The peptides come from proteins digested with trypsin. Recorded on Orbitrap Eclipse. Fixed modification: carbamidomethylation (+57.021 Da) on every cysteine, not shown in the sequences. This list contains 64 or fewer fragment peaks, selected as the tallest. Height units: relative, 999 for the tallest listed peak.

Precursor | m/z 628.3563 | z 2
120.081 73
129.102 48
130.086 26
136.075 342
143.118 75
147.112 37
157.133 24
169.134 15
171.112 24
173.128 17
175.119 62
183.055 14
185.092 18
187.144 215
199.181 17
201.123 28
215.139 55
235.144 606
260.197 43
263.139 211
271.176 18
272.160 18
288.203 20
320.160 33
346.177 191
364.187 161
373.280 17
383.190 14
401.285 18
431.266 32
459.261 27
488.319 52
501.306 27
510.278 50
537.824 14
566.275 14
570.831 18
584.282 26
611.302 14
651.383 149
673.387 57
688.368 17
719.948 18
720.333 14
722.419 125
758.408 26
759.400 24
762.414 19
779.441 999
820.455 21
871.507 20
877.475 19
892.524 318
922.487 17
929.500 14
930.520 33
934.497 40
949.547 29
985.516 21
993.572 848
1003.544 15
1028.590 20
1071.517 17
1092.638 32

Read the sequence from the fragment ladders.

The precursor is at m/z 628.3563, its charge is 2+, and its neutral mass is 1254.698 Da.

y ladder, read from the C-terminal end, beginning with water plus a proton (19.018):
y1 175.119: +156.101 = R
y2 288.203: +113.084 = L/I
y3 401.285: +113.082 = L/I
y4 488.319: +87.034 = S
y5 651.383: +163.064 = Y
y6 722.419: +71.036 = A
y7 779.441: +57.022 = G
y8 892.524: +113.083 = L/I
y9 993.572: +101.048 = T
y10 1092.638: +99.066 = V
Delta (MH+ - last y): 163.07 = Y

b ladder as read from the N-terminus, with a proton (1.007) as the base:
b2 263.139: +262.132 = maybe V + Y; order not shown
b3 364.187: +101.048 = T

The peptide matched here is YVTIGAYSLLR; its mass is calculated as 1254.697 Da. The ladders do not distinguish L from I.

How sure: very high, 99%
Fragment ions: Imm-Y at 136.075, internal IG-CO at 143.118, internal IG at 171.112, internal VT-CO at 173.128, y1 at 175.119, internal TI-CO at 187.144, internal VT at 201.123, internal TI at 215.139, a2 at 235.144, b2 at 263.139, y2-NH3 at 271.176, internal TIG at 272.160, y2 at 288.203, b3-H2O at 346.177, b3 at 364.187, y3 at 401.285, b4-H2O at 459.261, y4 at 488.319, y10-H2O 2+ at 537.824, y5 at 651.383, y6 at 722.419, y7-NH3 at 762.414, y7 at 779.441, y8 at 892.524, y9 at 993.572, y10 at 1092.638